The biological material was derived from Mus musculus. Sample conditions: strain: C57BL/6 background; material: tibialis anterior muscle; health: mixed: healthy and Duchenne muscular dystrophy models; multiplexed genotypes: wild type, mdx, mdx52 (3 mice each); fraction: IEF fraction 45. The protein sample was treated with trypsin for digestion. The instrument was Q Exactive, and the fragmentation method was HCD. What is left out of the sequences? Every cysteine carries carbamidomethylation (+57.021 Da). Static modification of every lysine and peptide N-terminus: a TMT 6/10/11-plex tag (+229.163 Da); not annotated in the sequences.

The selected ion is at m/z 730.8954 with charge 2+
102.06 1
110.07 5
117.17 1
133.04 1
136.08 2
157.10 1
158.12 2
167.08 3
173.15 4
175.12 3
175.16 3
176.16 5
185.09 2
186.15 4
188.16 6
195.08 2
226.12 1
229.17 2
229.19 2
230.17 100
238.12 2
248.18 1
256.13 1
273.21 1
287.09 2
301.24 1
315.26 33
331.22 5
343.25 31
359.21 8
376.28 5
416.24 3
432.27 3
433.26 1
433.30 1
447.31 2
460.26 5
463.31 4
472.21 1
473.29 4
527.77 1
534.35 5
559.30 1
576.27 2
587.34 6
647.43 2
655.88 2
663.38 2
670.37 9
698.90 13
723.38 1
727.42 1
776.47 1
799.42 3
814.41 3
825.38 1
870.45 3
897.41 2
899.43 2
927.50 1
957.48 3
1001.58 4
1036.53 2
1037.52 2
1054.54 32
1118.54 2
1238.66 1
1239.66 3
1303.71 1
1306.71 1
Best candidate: IPSAEM[+15.9949]ND[-18.0106]K
Match confidence: good, 90%
Chemical formula: C57[13C]8H107N13[15N]2O20S | Monoisotopic mass: 1459.7747 Da | Precursor error: +1.1 ppm | Share of listed intensity explained: 66% | Bond coverage: 5 of 8 | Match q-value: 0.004 | Observed mass: 1459.776 Da
Fragment ions:
mz,ion
230.17,whole tag
315.26,a1
1054.54,y8-CH4SO
343.25,b1
698.90,prec-CH4SO²⁺
670.37,y4-CH4SO
587.34,y3
376.28,y1
473.29,y2
870.45,y6-CH4SO
799.42,y5-CH4SO
957.48,y7-CH4SO
238.12,internal PSA-H2O
1118.54,y8
256.13,internal PSA
102.06,immonium E
727.42,b5